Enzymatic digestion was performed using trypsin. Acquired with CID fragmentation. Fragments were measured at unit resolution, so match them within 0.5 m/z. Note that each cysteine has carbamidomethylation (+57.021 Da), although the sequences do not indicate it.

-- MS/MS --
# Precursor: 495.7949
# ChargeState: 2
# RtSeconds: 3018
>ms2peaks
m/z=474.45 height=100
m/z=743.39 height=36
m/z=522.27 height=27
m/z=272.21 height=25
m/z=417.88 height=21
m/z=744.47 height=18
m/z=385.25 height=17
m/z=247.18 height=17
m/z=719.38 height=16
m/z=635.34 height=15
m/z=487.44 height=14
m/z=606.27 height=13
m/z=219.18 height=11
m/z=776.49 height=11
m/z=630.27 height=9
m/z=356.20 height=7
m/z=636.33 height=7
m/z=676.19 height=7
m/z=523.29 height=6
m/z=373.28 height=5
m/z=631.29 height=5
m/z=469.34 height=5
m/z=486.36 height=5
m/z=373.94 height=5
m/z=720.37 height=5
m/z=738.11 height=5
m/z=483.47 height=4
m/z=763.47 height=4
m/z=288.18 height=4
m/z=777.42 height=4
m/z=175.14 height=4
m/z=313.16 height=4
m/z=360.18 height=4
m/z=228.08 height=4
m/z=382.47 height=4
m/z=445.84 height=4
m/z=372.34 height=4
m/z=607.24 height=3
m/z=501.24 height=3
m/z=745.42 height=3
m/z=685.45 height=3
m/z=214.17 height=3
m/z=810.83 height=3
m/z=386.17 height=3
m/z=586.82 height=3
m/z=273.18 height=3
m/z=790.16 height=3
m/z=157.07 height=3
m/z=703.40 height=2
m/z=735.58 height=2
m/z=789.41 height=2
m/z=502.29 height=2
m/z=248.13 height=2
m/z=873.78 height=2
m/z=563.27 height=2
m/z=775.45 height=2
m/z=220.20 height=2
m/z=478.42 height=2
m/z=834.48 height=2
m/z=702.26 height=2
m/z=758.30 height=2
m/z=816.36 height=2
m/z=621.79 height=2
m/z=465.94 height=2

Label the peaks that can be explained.
175.14  y(1) +R
272.21  y(2) +P
385.25  y(3) +I
522.27  y(4) +H
635.34  y(5) +I
763.47  y(6) +Q
834.48  y(7) +A
417.88  y(7)^2
228.08  b(2) +[+43.0058]-LA
356.20  b(3) +Q
469.34  b(4) +I
606.27  b(5) +H
719.38  b(6) +I
386.17  y(3) iso1
523.29  y(4) iso1
607.24  b(5) iso1
636.33  y(5) iso1
720.37  b(6) iso1

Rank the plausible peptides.
[+43.0058]-LAQIHIPR, probability 0.90

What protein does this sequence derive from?
Alpha-1-antitrypsin 1-5 (Serpina1e, Q00898), residues 301 to 308.

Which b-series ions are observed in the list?
b2, b3, b4, b5 and b6.